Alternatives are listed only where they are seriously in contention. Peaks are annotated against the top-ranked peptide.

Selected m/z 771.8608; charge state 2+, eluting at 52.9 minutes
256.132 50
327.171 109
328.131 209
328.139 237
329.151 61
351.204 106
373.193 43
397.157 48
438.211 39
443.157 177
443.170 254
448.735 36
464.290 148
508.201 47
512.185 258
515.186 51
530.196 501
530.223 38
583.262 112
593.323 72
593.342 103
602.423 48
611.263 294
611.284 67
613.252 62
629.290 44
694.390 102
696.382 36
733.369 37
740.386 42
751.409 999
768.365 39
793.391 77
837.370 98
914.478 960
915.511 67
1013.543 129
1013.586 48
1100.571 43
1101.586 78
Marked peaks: y3 = 351.204 | y4 = 464.290 | y5 = 593.323 | y6 = 694.390 | y7 = 751.409 | y8 = 914.478 | y9 = 1013.543 | y10 = 1100.571 | b3 = 328.131 | b4 = 443.157 | b5 = 530.196 | y8-H2O^2+ = 448.735 | b5-H2O = 512.185 | b6-H2O = 611.263
Putative IDs:
* C[+39.9949]LADSVYGTELGFK: 0.70

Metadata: Organism of origin: Arabidopsis thaliana. Conditions of this sample: material: seedlings; time: 10 days; extract: anti-GFP immunoprecipitation. Protease for the digest: trypsin. Instrument: timsTOF Pro (fragmentation by CID).